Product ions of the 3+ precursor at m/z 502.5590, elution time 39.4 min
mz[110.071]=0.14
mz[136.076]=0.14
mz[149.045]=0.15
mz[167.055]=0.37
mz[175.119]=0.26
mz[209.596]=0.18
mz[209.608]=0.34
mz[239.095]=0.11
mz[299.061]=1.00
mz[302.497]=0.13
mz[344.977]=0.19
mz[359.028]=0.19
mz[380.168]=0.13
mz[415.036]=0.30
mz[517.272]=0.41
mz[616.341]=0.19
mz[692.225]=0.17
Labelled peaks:
- H immonium, 110.071
- Y immonium, 136.076
- y1, 175.119
- b3, 380.168
- y4, 517.272
- y5, 616.341
- b5, 692.225
Peptide call: NQHYC[Methylthio]PTVNVER
Conf.: 90%
Modifications: methylthio (MMTS) blocking on C5 | Molecular formula: C62H96N20O20S2 | Precursor mass error: +0.0 ppm | From protein: Large ribosomal subunit protein uL15 (rpl-27a, Q9BKU5) | Location: 66-77 | Species: Caenorhabditis elegans | Precursor neutral mass: 1504.655 Da | Stretches of unproven order: N1-H3, Y4-C5, P6-T7, N9-E11

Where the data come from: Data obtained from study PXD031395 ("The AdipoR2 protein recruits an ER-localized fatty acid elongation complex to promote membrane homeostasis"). The study covers Caenorhabditis elegans and Homo sapiens. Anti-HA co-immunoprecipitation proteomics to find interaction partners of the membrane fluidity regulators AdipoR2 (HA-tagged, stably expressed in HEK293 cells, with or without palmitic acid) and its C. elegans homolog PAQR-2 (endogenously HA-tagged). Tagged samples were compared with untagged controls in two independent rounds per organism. Conditions of this sample: material: whole worms; genotype: HA::PAQR-2 (endogenous tag); extract: anti-HA immunoprecipitate; method: Q Exactive HF, HCD. The digestion used trypsin. The peptide ions were fragmented by HCD.